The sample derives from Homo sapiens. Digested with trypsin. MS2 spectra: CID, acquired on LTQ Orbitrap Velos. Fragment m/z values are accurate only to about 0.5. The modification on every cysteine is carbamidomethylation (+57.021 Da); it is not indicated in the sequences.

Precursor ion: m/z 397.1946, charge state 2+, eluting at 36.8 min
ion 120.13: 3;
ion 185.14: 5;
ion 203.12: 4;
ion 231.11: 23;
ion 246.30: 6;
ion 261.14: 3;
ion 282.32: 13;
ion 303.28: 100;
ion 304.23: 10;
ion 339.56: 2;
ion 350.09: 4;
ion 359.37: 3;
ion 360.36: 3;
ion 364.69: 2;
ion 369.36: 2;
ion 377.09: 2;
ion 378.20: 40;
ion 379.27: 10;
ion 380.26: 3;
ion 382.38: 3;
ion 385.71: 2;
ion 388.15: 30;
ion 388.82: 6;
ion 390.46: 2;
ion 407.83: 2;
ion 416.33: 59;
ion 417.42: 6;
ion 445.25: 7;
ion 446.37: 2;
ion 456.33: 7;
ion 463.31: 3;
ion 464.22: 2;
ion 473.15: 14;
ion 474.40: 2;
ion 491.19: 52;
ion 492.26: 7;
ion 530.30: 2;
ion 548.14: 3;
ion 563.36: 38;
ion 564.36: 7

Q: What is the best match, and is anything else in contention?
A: DDFLGGR(+14.02) (99%)

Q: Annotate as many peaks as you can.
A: {"y3": 303.28, "y4": 416.33, "b4": 491.19, "b3": 378.20, "y5": 563.36, "precursor-18^2": 388.15, "b2": 231.11, "b4-18": 473.15, "y5^2": 282.32, "b3+i": 379.27, "y5+i": 564.36, "b4+i": 492.26, "y4+i": 417.42, "y2": 246.30, "a2": 203.12, "a4": 463.31, "F immonium": 120.13, "b5-18": 530.30}

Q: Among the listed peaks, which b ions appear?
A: b2, b3 and b4.

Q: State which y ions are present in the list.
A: y2, y3, y4 and y5.

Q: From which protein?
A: Eukaryotic translation initiation factor 4H (EIF4H, Q15056), residues 160 to 166.